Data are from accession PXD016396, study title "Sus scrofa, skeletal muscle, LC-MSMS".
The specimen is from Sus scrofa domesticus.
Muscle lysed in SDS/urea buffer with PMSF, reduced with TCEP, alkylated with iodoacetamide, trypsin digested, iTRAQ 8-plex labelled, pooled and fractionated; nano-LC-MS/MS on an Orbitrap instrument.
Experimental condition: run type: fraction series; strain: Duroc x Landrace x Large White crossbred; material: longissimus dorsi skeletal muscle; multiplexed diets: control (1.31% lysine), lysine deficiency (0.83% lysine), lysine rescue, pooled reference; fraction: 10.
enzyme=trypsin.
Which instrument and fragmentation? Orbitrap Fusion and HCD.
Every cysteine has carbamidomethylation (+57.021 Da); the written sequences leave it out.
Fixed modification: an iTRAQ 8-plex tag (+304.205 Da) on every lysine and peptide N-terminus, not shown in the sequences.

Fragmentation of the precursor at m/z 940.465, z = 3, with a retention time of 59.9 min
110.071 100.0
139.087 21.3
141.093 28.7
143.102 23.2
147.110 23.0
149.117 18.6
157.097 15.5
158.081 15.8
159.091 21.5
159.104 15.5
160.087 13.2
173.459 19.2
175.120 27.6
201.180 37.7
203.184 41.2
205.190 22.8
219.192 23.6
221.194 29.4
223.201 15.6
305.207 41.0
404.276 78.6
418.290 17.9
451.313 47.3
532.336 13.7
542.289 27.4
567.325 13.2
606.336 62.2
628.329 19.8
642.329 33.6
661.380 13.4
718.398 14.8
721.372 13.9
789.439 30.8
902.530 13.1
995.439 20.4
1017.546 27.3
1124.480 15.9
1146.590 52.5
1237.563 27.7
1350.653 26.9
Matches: {"VQEGAIDEHWIIECNDGVFQR": "99%"}
Modified residues: only the fixed ones
Formula: C116[13C]7H187N34[15N]O39S
Intensity explained: 54%
Bonds covered: 16 of 20
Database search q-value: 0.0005
Measured neutral mass: 2818.373 Da
Fragment assignments: 110.071 [imm. H] | 404.276 [b1] | 606.336 [y5] | 1146.590 [b8] | 642.329 [b9^2] | 789.439 [b5] | 1237.563 [y10] | 175.120 [y1] | 1017.546 [b7] | 1350.653 [y11] | 159.091 [imm. W] | 995.439 [y8] | 1124.480 [y9] | 157.097 [int. GV] | 718.398 [b4] | 721.372 [y6] | 532.336 [b2] | 661.380 [b3] | 902.530 [b6]